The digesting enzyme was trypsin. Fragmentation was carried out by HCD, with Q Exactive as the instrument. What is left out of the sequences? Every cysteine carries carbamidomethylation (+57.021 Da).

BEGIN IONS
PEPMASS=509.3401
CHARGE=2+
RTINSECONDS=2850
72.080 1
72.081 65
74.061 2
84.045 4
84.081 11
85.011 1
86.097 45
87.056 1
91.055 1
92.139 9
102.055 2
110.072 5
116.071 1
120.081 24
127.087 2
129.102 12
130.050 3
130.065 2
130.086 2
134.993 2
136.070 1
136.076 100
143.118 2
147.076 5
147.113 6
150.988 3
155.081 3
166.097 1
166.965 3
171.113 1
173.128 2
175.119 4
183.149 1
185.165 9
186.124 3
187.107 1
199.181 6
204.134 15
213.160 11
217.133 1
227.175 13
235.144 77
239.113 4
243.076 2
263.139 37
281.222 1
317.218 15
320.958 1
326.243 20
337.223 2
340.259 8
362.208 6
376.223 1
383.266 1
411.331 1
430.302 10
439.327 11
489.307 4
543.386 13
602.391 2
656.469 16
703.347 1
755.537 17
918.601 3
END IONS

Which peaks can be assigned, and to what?
147.113	y1 +K
204.134	y2 +G
317.218	y3 +L
430.302	y4 +L
543.386	y5 +L
656.469	y6 +I
755.537	y7 +V
918.601	y8 +Y
263.139	b2 +VY
362.208	b3 +V
129.102	y1-H2O
130.086	y1-NH3
186.124	y2-H2O
187.107	y2-NH3
235.144	a2
143.118	LG-CO internal
171.113	LG internal
185.165	VI-CO internal
199.181	IL-CO internal
213.160	VI internal
227.175	IL internal
326.243	VIL internal
340.259	ILL internal
376.223	YVI internal
439.327	VILL internal
489.307	YVIL internal
72.081	V immonium
84.081	K-NH3 immonium
86.097	L/I immonium
136.076	Y immonium

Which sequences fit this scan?
VYVILLLGK (0.99)

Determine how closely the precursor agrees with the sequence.
The calculated m/z comes out at 509.3390, for an error of +2.2 ppm.